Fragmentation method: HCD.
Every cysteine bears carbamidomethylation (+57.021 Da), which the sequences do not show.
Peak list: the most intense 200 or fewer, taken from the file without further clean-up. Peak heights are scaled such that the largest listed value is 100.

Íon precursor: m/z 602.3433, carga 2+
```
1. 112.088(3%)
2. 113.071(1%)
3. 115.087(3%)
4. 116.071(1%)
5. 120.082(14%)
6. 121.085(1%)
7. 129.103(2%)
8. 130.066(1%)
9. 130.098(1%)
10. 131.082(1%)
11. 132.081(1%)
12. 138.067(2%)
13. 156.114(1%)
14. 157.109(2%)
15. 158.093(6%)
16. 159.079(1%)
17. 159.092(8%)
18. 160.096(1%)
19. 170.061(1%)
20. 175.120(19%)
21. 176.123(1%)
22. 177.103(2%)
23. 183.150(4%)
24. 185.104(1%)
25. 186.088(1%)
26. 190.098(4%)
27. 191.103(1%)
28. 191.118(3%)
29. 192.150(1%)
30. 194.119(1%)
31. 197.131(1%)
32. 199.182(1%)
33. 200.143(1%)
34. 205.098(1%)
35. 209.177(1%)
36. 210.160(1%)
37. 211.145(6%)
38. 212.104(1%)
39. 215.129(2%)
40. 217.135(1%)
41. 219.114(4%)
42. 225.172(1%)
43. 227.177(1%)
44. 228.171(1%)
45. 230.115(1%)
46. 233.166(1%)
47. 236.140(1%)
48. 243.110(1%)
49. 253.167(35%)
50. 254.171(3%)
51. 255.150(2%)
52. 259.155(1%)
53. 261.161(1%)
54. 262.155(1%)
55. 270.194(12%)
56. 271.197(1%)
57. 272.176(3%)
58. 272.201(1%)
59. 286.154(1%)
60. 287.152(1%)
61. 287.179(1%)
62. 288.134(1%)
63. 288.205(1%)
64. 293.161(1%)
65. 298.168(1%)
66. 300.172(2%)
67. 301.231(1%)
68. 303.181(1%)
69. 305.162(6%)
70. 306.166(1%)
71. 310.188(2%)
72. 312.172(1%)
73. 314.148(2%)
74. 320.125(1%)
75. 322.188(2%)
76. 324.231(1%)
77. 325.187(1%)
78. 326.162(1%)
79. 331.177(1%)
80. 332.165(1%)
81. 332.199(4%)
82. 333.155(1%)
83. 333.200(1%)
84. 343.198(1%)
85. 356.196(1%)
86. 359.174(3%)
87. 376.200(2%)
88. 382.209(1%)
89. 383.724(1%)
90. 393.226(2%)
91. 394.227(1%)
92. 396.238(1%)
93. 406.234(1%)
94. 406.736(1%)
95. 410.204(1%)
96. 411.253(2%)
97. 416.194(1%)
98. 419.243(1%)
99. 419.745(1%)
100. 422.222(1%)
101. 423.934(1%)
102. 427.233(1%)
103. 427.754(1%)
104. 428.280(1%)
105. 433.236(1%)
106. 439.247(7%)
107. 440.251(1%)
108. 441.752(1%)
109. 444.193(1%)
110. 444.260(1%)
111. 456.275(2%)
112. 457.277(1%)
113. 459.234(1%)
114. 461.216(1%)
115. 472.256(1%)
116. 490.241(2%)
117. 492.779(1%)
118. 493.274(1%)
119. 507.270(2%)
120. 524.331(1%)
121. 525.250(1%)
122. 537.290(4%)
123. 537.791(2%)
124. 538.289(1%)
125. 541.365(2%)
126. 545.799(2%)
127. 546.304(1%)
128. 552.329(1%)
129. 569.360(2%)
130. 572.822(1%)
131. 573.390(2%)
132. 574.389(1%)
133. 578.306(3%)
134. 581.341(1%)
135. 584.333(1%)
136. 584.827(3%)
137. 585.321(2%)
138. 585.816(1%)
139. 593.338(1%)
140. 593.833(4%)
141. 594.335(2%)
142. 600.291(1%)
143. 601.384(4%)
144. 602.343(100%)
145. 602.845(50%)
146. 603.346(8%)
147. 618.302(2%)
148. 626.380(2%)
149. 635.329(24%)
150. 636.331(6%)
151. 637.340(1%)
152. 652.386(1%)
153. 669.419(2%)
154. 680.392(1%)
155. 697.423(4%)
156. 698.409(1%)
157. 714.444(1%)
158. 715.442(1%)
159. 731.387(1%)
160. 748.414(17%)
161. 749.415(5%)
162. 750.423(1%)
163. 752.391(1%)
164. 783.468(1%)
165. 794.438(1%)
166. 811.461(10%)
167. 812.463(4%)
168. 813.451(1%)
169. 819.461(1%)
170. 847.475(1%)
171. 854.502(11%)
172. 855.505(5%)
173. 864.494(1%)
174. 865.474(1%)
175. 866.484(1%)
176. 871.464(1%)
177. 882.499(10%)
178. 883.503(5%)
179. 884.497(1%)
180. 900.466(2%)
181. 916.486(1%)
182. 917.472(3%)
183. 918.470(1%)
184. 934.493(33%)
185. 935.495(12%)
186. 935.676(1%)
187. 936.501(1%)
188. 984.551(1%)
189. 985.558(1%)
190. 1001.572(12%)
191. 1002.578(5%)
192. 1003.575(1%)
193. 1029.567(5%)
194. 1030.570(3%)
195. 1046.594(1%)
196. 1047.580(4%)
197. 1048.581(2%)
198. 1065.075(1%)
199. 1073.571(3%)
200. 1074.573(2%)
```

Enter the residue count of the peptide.
It contains 10 residues.

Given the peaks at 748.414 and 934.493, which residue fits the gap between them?
It works out to 186.079, which fits tryptophan (W) (residue mass 186.079).

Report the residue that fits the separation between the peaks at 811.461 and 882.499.
The match is alanine (A): gap 71.038, residue mass 71.037.

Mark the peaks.
112.088 (imm R-17), 120.082 (imm F), 121.085 (imm F iso1), 157.109 (y1-18), 158.093 (y1-17), 159.092 (imm W), 160.096 (imm W iso1), 175.120 (y1), 176.123 (y1 iso1), 186.088 (internal-AN), 191.118 (internal-AF-28), 219.114 (internal-AF), 243.110 (internal-GAN), 253.167 (b2-17), 254.171 (b2-17 iso1), 270.194 (b2), 271.197 (b2 iso1), 272.176 (internal-WL-28), 300.172 (internal-WL), 305.162 (y2-17), 306.166 (y2-17 iso1), 314.148 (internal-GANA), 322.188 (y2), 333.155 (internal-NAF), 356.196 (internal-LGAN), 376.200 (y3-17), 393.226 (y3), 406.234 (b7^2+), 406.736 (b7^2+ iso1), 428.280 (a3), 433.236 (b8-17^2+), 439.247 (b3-17), 440.251 (b3-17 iso1), 441.752 (b8^2+), 456.275 (b3), 457.277 (b3 iso1), 459.234 (y8-17^2+), 490.241 (y4-17), 507.270 (y4), 537.290 (y9-17^2+), 537.791 (y9-17^2+ iso1), 538.289 (y9-17^2+ iso2), 541.365 (a4), 545.799 (y9^2+), 546.304 (y9^2+ iso1), 552.329 (b4-17), 569.360 (b4), 578.306 (y5), 593.338 (parent-18^2+), 593.833 (parent-17^2+), 594.335 (parent-17^2+ iso1), 602.343 (parent^2+), 602.845 (parent^2+ iso1), 603.346 (parent^2+ iso2), 618.302 (y6-17), 626.380 (b5), 635.329 (y6), 636.331 (y6 iso1), 637.340 (y6 iso2), 669.419 (a6), 680.392 (b6-17), 697.423 (b6), 731.387 (y7-17), 748.414 (y7), 749.415 (y7 iso1), 750.423 (y7 iso2), 783.468 (a7), 794.438 (b7-17), 811.461 (b7), 812.463 (b7 iso1), 854.502 (a8), 855.505 (a8 iso1), 864.494 (b8-18), 865.474 (b8-17), 866.484 (b8-17 iso1), 882.499 (b8), 883.503 (b8 iso1), 917.472 (y8-17), 918.470 (y8-17 iso1), 934.493 (y8), 935.495 (y8 iso1), 936.501 (y8 iso2), 1001.572 (a9), 1002.578 (a9 iso1), 1003.575 (a9 iso2), 1029.567 (b9), 1030.570 (b9 iso1), 1073.571 (y9-17), 1074.573 (y9-17 iso1)

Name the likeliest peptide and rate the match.
1. LRWLGANAFR, 99%